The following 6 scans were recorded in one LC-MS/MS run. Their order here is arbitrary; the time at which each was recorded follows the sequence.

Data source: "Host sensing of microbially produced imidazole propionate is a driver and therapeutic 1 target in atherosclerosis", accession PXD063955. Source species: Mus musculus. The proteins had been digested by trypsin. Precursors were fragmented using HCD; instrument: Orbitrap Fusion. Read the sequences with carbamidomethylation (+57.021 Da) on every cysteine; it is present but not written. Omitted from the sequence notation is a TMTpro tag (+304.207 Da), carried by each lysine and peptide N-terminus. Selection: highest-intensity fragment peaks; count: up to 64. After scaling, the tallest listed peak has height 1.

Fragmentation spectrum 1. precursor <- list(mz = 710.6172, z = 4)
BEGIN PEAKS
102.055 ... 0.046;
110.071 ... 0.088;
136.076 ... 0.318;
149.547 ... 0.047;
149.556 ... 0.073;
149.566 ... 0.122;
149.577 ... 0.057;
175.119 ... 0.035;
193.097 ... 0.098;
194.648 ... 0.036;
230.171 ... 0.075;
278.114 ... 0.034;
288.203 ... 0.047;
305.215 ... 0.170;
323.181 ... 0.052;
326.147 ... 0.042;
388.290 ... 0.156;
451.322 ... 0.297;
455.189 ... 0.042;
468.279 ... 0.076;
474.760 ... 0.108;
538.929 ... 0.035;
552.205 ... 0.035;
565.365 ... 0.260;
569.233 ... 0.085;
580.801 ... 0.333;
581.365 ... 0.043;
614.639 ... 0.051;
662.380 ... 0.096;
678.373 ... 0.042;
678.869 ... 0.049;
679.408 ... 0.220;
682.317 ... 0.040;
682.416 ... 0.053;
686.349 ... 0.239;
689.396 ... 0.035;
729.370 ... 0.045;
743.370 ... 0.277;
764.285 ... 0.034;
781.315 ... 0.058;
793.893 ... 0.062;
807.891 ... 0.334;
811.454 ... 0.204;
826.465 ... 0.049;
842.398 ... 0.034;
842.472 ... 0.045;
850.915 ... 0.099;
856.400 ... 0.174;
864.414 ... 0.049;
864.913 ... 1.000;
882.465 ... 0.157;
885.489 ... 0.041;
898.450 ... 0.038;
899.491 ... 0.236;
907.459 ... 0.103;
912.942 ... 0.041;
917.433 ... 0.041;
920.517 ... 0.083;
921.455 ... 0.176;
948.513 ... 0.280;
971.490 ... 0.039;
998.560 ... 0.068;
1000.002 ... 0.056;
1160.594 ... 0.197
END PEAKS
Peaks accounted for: 451.322 = y1, 565.365 = y2, 679.408 = y3, 842.472 = y4, 899.491 = y5, 998.560 = y6, 468.279 = b1, 581.365 = b2, 682.416 = b3, 811.454 = b4, 948.513 = b5, 474.760 = b5++, 1160.594 = b7, 580.801 = b7++, 686.349 = b9++, 743.370 = b10++, 807.891 = b11++, 864.913 = b12++, 921.455 = b13++, 662.380 = y3-NH3, 882.465 = y5-NH3, 856.400 = b12-NH3++, 912.942 = b13-NH3++, 920.517 = a5, 278.114 = internal YN, 326.147 = internal PNN, 455.189 = internal PNNE, 569.233 = internal PNNEN, 682.317 = internal PNNENI, 102.055 = imm E, 110.071 = imm H, 136.076 = imm Y, 305.215 = intact tag
Assignment: YLTEHPDPNNENIVGYNNK (99%)
Elution time: 114.5 minutes

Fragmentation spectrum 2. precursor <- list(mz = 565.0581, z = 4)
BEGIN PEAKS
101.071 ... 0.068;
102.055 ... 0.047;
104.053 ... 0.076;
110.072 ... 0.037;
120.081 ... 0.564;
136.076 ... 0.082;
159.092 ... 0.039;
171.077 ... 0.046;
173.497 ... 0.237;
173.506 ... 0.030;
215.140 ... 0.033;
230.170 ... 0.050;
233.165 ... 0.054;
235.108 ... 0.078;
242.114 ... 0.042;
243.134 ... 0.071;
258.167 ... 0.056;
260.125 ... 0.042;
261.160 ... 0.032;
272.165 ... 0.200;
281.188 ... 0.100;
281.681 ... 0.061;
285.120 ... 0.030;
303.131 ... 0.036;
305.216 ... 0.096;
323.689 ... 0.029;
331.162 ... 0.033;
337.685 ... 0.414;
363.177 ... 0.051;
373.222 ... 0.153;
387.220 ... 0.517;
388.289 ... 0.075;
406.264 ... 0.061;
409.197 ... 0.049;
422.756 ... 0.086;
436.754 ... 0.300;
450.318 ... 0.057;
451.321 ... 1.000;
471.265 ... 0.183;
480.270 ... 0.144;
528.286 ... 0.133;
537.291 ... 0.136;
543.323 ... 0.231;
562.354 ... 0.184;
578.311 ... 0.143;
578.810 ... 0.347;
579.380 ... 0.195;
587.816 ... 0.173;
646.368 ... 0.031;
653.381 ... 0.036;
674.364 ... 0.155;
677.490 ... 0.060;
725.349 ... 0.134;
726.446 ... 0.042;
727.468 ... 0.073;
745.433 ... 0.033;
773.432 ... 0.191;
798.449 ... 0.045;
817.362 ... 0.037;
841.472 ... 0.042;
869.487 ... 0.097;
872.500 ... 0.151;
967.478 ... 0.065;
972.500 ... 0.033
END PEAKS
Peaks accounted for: 451.321 = y1, 579.380 = y2, 726.446 = y3, 841.472 = y4, 406.264 = b1, 543.323 = b2, 272.165 = b2++, 674.364 = b3, 337.685 = b3++, 773.432 = b4, 387.220 = b4++, 872.500 = b5, 436.754 = b5++, 480.270 = b6++, 537.291 = b7++, 587.816 = b8++, 562.354 = y2-NH3, 281.681 = y2-NH3++, 471.265 = b6-H2O++, 528.286 = b7-H2O++, 578.810 = b8-H2O++, 646.368 = a3, 745.433 = a4, 215.140 = internal TL, 243.134 = internal LE, 285.120 = internal SNT-H2O, 303.131 = internal SNT, 101.071 = imm Q, 102.055 = imm E, 104.053 = imm M, 110.072 = imm H, 120.081 = imm F, 305.216 = intact tag
Assignment: THMVVSNTLEDFQK (99%)
Likely co-fragmented peptide: DSAM[+15.9949]LEYLK (3+, m/z 565.32): 578.311 = b3, 725.349 = b4, 727.468 = y3, 967.478 = b6
Elution time: 125.3 minutes

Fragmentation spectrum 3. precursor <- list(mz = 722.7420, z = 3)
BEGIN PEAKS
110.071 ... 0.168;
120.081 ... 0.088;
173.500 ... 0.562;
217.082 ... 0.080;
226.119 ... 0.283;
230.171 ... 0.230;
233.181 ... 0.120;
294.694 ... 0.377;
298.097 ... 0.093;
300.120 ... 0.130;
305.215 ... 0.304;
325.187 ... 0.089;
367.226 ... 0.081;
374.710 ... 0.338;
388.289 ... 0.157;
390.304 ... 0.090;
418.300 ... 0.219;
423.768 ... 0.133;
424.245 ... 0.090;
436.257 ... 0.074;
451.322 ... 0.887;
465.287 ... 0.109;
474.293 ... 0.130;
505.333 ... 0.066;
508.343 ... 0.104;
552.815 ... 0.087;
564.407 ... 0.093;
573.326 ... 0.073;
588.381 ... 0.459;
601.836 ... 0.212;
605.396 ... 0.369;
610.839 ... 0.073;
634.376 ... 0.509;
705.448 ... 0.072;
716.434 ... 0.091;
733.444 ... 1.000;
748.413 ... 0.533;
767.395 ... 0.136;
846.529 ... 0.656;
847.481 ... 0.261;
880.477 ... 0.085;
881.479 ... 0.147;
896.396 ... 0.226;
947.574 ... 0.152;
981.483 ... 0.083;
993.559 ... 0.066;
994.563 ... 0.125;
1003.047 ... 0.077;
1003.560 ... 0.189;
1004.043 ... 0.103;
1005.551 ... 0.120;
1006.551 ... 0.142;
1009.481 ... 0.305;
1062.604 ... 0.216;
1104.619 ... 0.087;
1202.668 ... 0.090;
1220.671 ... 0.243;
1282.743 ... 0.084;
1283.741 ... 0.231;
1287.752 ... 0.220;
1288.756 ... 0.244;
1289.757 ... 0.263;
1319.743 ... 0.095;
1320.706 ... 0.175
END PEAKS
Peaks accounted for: 451.322 = y1, 588.381 = y2, 294.694 = y2++, 748.413 = y3, 374.710 = y3++, 847.481 = y4, 424.245 = y4++, 1104.619 = y7, 552.815 = y7++, 1320.706 = y9, 418.300 = b1, 505.333 = b2, 634.376 = b3, 733.444 = b4, 846.529 = b5, 947.574 = b6, 1062.604 = b7, 1220.671 = b9, 1319.743 = b10, 1202.668 = b9-H2O, 390.304 = a1, 705.448 = a4, 217.082 = internal SE, 298.097 = internal CH, 110.071 = imm H, 305.215 = intact tag
Assignment: LSEVITDTGVVCHK (99%)
Elution time: 150.3 minutes

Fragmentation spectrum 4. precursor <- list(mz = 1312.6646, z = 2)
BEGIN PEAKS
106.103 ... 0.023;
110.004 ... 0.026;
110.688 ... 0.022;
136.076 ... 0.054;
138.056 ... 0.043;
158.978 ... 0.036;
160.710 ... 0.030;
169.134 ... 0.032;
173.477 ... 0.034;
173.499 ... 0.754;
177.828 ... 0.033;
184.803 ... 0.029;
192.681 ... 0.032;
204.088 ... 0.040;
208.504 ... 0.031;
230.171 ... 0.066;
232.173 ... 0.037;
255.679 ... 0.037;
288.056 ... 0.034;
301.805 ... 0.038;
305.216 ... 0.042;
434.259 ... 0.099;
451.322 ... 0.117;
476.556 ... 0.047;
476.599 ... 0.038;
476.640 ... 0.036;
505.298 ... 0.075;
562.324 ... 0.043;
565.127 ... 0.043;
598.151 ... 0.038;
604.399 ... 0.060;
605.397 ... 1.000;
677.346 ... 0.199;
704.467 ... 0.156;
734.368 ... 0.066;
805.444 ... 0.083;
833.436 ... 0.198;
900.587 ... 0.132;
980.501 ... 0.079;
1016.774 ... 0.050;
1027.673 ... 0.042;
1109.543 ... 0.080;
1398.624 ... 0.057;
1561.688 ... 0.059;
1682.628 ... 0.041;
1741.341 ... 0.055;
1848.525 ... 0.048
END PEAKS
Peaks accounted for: 451.322 = y1, 605.397 = y3, 704.467 = y4, 900.587 = y6, 434.259 = b1, 505.298 = b2, 562.324 = b3, 677.346 = b4, 734.368 = b5, 833.436 = b6, 980.501 = b7, 1109.543 = b8, 1398.624 = b10, 1561.688 = b11, 805.444 = a6, 136.076 = imm Y, 305.216 = intact tag
Assignment: EAGDGVFECEYYPVVPGK (99%)
Elution time: 218.9 minutes

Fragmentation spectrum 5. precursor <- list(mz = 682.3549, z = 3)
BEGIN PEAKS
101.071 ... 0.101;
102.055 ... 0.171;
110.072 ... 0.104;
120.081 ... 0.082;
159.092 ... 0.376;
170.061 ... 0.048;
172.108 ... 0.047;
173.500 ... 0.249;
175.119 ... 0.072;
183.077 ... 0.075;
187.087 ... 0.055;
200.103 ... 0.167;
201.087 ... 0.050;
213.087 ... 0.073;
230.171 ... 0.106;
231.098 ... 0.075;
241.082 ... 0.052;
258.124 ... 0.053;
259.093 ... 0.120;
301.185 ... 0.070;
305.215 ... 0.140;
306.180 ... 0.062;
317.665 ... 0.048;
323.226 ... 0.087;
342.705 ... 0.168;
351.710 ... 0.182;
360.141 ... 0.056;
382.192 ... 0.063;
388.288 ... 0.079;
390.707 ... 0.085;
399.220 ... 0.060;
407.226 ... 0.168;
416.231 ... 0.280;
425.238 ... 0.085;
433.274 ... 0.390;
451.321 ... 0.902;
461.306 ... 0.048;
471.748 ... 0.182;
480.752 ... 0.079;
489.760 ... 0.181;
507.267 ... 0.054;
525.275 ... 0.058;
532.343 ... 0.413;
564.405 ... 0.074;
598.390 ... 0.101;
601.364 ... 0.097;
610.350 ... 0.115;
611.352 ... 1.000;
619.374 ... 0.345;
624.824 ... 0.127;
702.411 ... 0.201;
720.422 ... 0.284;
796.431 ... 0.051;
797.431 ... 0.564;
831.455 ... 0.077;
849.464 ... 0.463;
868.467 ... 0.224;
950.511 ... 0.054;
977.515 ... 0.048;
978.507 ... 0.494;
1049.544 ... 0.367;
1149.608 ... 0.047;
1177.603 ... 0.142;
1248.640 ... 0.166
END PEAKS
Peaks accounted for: 451.321 = y1, 611.352 = y2, 306.180 = y2++, 797.431 = y3, 399.220 = y3++, 868.467 = y4, 433.274 = b1, 532.343 = b2, 619.374 = b3, 720.422 = b4, 849.464 = b5, 978.507 = b6, 1049.544 = b7, 1177.603 = b8, 1248.640 = b9, 390.707 = y3-NH3++, 601.364 = b3-H2O, 702.411 = b4-H2O, 831.455 = b5-H2O, 950.511 = a6, 1149.608 = a8, 172.108 = internal AQ-CO, 183.077 = internal EA-H2O, 200.103 = internal AQ, 201.087 = internal EA, 213.087 = internal TE-H2O, 231.098 = internal TE, 241.082 = internal EE-H2O, 258.124 = internal AW, 259.093 = internal EE, 360.141 = internal TEE, 101.071 = imm Q, 102.055 = imm E, 159.092 = imm W, 305.215 = intact tag
Assignment: QVSTEEAQAWCK (90%)
Elution time: 99.0 minutes

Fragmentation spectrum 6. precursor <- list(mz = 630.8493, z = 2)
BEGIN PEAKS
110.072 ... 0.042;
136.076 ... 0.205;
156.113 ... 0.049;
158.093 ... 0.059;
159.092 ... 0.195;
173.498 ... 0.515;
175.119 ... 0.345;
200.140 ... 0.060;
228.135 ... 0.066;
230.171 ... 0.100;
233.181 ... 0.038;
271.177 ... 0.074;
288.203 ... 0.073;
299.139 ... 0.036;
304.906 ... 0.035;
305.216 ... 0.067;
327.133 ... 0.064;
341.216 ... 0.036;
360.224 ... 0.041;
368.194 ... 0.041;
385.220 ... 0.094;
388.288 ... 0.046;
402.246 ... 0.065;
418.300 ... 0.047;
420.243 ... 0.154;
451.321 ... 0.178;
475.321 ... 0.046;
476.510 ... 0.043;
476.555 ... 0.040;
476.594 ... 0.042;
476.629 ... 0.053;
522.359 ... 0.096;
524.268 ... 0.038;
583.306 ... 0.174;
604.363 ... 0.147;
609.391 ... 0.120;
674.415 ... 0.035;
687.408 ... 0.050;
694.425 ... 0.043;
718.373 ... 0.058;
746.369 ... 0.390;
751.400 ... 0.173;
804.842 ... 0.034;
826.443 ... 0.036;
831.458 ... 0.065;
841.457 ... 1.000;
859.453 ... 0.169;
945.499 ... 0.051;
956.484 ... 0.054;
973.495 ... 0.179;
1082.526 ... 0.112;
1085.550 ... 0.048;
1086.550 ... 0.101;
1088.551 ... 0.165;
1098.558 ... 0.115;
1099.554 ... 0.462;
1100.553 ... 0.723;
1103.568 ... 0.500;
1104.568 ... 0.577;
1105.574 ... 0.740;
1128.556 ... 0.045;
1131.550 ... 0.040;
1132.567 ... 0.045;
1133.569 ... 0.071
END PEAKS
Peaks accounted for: 175.119 = y1, 288.203 = y2, 402.246 = y3, 841.457 = y6, 420.243 = b1, 583.306 = b2, 746.369 = b3, 859.453 = b4, 973.495 = b5, 158.093 = y1-NH3, 271.177 = y2-NH3, 385.220 = y3-NH3, 718.373 = a3, 831.458 = a4, 945.499 = a5, 341.216 = internal INI, 136.076 = imm Y, 305.216 = intact tag
Assignment: DYYINIR (99%)
Elution time: 105.9 minutes